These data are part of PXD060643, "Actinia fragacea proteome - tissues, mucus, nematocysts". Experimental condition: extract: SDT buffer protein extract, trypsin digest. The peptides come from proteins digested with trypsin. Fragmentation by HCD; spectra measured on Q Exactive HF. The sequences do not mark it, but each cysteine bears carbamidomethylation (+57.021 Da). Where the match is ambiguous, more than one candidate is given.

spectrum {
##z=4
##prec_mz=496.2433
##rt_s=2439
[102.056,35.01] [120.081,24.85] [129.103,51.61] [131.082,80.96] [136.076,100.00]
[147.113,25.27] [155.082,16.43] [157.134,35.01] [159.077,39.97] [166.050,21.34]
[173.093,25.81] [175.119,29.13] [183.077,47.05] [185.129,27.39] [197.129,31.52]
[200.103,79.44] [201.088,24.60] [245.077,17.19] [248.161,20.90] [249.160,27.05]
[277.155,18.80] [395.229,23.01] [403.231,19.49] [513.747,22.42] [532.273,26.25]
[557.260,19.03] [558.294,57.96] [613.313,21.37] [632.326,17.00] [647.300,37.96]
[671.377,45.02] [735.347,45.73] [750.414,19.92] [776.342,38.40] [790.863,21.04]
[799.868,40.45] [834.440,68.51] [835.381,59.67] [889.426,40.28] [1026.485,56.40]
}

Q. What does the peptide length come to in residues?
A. Length: 17 residues.

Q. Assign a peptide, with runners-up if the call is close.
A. AQIAEDEAKHLEDEVER
Estimated probability: 99%

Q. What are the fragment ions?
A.
* 102.056 = imm E
* 157.134 = internal-IA-CO
* 173.093 = internal-AE-CO
* 175.119 = y1
* 183.077 = b2-NH3
* 185.129 = internal-IA
* 200.103 = b2
* 201.088 = internal-AE
* 245.077 = internal-ED
* 403.231 = y3
* 513.747 = y8 2+
* 532.273 = y4
* 557.260 = y14 3+
* 613.313 = y10 2+
* 647.300 = y5
* 735.347 = y12 2+
* 776.342 = y6
* 790.863 = y13-H2O 2+
* 799.868 = y13 2+
* 835.381 = y14 2+
* 889.426 = y7
* 1026.485 = y8